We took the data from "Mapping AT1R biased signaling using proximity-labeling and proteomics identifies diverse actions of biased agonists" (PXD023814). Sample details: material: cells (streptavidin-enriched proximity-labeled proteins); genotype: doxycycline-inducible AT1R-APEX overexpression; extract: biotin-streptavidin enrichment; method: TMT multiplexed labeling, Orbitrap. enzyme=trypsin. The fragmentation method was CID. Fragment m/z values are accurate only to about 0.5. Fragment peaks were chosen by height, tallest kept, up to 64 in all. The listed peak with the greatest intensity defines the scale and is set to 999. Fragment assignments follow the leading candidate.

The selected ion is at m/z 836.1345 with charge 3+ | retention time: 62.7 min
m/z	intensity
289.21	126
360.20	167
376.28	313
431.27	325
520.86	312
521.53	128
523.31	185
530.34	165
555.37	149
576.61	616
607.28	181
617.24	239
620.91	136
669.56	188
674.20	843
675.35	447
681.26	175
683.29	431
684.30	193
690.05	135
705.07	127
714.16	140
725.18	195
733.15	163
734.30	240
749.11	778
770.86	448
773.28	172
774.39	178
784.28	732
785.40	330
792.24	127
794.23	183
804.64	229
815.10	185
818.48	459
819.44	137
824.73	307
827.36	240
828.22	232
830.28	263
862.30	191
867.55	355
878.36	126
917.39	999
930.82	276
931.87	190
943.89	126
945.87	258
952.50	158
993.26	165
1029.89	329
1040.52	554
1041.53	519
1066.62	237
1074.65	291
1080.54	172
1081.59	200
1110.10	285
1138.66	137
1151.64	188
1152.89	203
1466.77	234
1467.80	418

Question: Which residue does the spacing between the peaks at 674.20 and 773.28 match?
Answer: Difference 99.08, in line with valine (V) (residue mass 99.07).

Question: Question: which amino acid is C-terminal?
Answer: R, arginine.

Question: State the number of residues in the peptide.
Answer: Number of residues: 24.

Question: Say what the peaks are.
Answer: 289.21 -> y3, 360.20 -> y4, 431.27 -> y5, 520.86 -> y12 2+, 530.34 -> y6, 555.37 -> b3, 617.24 -> y7, 674.20 -> y8, 675.35 -> y8 isotope, 683.29 -> b4, 684.30 -> b4 isotope, 714.16 -> y16 2+, 734.30 -> b12 2+, 773.28 -> y9, 784.28 -> b5, 785.40 -> b5 isotope, 830.28 -> y10, 862.30 -> y19 2+, 867.55 -> b15 2+, 917.39 -> b16 2+, 945.87 -> b17 2+, 952.50 -> b7, 1040.52 -> y12, 1080.54 -> b8, 1151.64 -> b9, 1466.77 -> b12

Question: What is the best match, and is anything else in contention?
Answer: [+229.1629]-VLLQTPAQAGEEPLGVGSVAAGGR (confidence 0.99)